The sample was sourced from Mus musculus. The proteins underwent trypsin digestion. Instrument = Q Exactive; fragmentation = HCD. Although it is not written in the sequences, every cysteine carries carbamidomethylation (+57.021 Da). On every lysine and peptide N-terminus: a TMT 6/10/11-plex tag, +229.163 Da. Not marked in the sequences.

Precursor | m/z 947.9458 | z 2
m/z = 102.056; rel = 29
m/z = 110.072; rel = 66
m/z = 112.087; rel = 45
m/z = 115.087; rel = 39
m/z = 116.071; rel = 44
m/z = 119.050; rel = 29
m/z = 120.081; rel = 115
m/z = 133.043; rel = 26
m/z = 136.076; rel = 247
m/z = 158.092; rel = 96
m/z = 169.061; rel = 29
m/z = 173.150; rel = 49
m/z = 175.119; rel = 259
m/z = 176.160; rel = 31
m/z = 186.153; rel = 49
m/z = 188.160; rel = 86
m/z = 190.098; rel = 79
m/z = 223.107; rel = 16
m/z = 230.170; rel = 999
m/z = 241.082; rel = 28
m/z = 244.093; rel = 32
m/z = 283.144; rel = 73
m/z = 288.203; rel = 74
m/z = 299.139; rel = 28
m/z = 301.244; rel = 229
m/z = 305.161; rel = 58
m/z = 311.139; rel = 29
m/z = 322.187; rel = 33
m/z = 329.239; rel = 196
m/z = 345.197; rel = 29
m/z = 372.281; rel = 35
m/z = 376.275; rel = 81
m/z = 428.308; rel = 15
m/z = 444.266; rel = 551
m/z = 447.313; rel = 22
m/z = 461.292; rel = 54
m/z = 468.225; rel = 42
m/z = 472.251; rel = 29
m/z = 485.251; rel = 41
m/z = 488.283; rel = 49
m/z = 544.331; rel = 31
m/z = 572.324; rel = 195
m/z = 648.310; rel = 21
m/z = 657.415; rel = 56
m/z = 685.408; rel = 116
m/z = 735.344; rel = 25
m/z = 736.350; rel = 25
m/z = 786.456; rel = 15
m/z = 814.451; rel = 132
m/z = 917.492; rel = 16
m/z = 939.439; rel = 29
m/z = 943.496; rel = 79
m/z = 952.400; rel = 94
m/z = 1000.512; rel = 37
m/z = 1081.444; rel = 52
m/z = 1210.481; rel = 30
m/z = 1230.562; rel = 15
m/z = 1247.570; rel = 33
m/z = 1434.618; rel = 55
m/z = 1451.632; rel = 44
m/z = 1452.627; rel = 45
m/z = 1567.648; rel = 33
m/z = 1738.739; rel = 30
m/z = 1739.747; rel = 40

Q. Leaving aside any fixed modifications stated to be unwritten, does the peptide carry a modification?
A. Yes, specifically deamidation on Q5.

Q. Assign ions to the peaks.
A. y(1) at 175.12 | y(2) at 322.19 | y(3) at 485.25 | y(4) at 648.31 | y(5) at 735.34 | y(7) at 952.40 | y(8) at 1081.44 | y(9) at 1210.48 | y(11) at 1451.63 | b(1) at 329.24 | b(2) at 444.27 | b(3) at 572.32 | b(4) at 685.41 | b(5) at 814.45 | b(6) at 943.50 | b(7) at 1000.51 | b(9) at 1247.57 | y(1)-17 at 158.09 | y(2)-17 at 305.16 | y(3)-17 at 468.23 | b(9)-17 at 1230.56 | a(1) at 301.24 | a(3) at 544.33 | a(4) at 657.42 | a(5) at 786.46 | precursor-17^2+ at 939.44 | internal-DQ at 244.09 | internal-YF-28 at 283.14 | internal-YF at 311.14 | E immonium at 102.06 | R-17 immonium at 112.09 | F immonium at 120.08 | C(cam) immonium at 133.04 | Y immonium at 136.08 | cleaved tag at 230.17 | y(11) M+1 at 1452.63

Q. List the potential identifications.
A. {"VDQLQ[+0.9840]EGCSYYFR": "99%"}

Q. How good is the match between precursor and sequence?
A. Theory gives m/z 947.9458; the error is then 0.0 ppm.

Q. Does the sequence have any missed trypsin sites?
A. No site was missed.

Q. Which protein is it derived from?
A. Titin (Ttn, A2ASS6), residues 23801 to 23813.